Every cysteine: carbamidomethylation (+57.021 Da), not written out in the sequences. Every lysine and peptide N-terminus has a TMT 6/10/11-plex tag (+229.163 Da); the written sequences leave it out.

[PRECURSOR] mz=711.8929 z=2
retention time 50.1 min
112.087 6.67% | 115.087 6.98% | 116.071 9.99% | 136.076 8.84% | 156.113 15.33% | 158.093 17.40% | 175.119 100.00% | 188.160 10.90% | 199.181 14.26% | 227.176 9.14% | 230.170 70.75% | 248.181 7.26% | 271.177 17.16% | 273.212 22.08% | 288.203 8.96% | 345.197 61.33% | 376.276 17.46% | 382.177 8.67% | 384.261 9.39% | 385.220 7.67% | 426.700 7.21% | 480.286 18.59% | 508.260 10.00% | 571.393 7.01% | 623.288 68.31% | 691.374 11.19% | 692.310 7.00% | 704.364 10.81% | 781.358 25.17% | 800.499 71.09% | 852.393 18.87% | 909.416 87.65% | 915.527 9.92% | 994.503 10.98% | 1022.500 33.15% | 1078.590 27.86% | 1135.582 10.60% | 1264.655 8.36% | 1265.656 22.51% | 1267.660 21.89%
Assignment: DYDSAAGLLIR
Estimated confidence: secure, 99%
Modifications: only the fixed ones
Elemental formula: C60[13C]4H104N15[15N]O20
Error: -0.3 ppm
Share of listed intensity explained: 77%
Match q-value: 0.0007
Protein's organism: Mus musculus
Residues the ladder does not order: S4-A5
Labelled peaks: 175.119 [y1+ +R], 288.203 [y2+ +I], 571.393 [y5+ +GLL], 800.499 [y8+ +SAA], 915.527 [y9+ +D], 1078.590 [y10+ +Y], 345.197 [b1+ +D], 508.260 [b2+ +Y], 623.288 [b3+ +D], 781.358 [b5+ +SA], 852.393 [b6+ +A], 909.416 [b7+ +G], 1022.500 [b8+ +L], 1135.582 [b9+ +L], 158.093 [y1-NH3+], 271.177 [y2-NH3+], 384.261 [y3-NH3+], 692.310 [b4-H2O+], 994.503 [a8+], 199.181 [int LL-CO], 227.176 [int LL], 112.087 [imm R-NH3], 136.076 [imm Y], 230.170 [cleaved tag]

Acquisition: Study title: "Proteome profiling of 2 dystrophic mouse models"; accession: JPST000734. Sample species: Mus musculus. The sample was digested using trypsin. Instrument used: Q Exactive. Fragmentation used: HCD.